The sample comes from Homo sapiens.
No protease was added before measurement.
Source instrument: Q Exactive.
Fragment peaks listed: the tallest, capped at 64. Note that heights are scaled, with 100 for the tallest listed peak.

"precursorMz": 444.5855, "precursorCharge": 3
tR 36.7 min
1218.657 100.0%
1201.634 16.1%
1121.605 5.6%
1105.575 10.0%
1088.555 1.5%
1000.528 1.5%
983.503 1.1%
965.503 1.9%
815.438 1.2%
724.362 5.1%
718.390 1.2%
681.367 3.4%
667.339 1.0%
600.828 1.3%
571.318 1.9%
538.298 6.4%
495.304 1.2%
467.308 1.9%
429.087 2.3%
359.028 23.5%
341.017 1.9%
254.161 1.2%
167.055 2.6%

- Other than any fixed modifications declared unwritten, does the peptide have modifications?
  No, there is none to report.

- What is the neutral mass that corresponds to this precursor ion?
  1330.735 Da, which is the difference m/z − 1.00728 multiplied by 3.

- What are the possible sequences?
  - LPRLQGEYRSL | 99%

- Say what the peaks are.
  1218.657 y_10; 1201.634 y_10-NH3; 538.298 y_4; 1121.605 y_9; 724.362 y_6; 681.367 int PRLQGE; 965.503 y_8; 600.828 b_10^2+; 495.304 int PRLQ; 254.161 int PR; 667.339 y_5